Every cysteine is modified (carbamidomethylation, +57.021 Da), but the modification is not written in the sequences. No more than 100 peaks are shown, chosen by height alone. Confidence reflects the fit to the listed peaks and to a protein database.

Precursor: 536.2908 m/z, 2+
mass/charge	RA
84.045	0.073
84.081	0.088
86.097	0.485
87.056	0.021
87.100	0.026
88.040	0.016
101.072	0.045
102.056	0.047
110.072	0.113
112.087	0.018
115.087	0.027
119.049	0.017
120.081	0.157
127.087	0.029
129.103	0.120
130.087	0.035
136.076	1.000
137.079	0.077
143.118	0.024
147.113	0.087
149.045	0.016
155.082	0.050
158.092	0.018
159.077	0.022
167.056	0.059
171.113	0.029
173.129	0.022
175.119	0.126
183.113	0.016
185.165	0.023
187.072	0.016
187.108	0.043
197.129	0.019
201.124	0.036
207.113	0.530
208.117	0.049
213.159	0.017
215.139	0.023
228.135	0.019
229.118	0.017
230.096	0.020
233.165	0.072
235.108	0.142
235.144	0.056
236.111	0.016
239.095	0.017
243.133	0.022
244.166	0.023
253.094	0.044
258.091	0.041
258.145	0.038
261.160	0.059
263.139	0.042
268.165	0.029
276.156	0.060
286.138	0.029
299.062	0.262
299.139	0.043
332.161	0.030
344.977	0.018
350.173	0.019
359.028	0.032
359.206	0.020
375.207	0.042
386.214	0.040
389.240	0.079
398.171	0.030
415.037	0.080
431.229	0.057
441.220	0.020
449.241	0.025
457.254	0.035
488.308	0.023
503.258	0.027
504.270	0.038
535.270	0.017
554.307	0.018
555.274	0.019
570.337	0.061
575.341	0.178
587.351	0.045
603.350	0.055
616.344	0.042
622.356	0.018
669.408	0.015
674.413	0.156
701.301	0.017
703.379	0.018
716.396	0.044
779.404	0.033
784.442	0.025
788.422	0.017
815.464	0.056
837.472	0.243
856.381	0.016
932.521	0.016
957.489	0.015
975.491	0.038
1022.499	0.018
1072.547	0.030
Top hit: AYYVSVIEK, 99%
PTMs: none | Mass error: +2.1 ppm | Matched intensity: 60% | Bonds covered: 7 of 8 | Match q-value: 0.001 | Residues whose order the peaks leave open: A1-Y2
Peak assignments: 84.045 [imm(E-H2O)]; 84.081 [imm(K-NH3)]; 86.097 [imm(L/I)]; 87.100 [imm(L/I) iso1]; 102.056 [imm(E)]; 129.103 [y1-H2O+]; 130.087 [y1-NH3+]; 136.076 [imm(Y)]; 137.079 [imm(Y) iso1]; 147.113 [y1+]; 185.165 [internal VI-CO]; 187.108 [internal VS]; 207.113 [a2+]; 208.117 [a2+ iso1]; 213.159 [internal VI]; 215.139 [internal IE-CO]; 235.108 [b2+]; 235.144 [internal YV-CO]; 236.111 [b2+ iso1]; 243.133 [internal IE]; 258.145 [y2-H2O+]; 263.139 [internal YV]; 276.156 [y2+]; 332.161 [internal YVS-H2O]; 350.173 [internal YVS]; 389.240 [y3+]; 398.171 [b3+]; 449.241 [internal YVSV]; 488.308 [y4+]; 575.341 [y5+]; 674.413 [y6+]; 837.472 [y7+]

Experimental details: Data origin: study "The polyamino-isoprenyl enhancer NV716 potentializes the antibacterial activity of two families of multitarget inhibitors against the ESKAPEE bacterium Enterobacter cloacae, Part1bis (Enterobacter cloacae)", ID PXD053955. In terms of species, the sample is from Enterobacter cloacae. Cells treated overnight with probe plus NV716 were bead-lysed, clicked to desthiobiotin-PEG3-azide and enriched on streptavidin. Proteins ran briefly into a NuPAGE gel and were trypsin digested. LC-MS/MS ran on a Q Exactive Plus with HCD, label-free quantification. Experimental condition: strain: ATCC 23355; material: cell lysate; extract: streptavidin enrichment of click-labelled proteins. The protein sample was treated with trypsin for digestion. Recorded on Q Exactive Plus. The peak lists were processed by MaxQuant, which moves fragments of known charge to their 1+ m/z.